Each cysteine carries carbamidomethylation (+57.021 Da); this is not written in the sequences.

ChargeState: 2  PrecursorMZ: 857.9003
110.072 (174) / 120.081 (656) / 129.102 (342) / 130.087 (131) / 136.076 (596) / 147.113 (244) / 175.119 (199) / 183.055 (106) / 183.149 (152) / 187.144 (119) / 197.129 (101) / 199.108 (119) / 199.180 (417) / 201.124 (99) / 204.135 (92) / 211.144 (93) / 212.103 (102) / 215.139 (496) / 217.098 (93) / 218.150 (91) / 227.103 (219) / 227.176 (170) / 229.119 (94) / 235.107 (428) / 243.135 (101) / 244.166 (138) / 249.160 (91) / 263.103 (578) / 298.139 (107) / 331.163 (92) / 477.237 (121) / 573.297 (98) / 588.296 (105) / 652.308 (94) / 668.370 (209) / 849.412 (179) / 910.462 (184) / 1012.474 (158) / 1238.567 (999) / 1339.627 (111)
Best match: N(deam)FLTPEYFENQSPK
Estimated probability: 0.98
Next best: none
Formula: C79H111N17O26; Monoisotopic mass: 1713.7886 Da; Precursor error: -1.5 ppm; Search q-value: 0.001; Precursor neutral mass: 1713.786 Da; Residues the ladder does not order: N1-F2, P5-E6, F8-E9, N10-S12
Ions assigned:
120.08 Imm-F
129.10 y1-H2O
130.09 y1-NH3
136.08 Imm-Y
147.11 y1
187.14 internal LT-CO
197.13 internal LT-H2O
199.11 internal TP
215.14 internal LT
227.10 internal PE
235.11 a2
244.17 y2
263.10 b2
477.24 b4
573.30 y5
849.41 y7
1012.47 y8
1238.57 y10
1339.63 y11

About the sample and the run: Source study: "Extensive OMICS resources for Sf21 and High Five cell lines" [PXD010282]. The study covers Spodoptera frugiperda and Trichoplusia ni. Recorded for this sample: strain: Sf21; material: cells; extract: tryptic peptides, high pH reversed-phase prefractionated; method: MaxQuant Andromeda peak list, HCD FTMS. Proteins were proteolysed with trypsin. Fragment peaks have been charge-reduced to 1+ wherever their charge could be determined.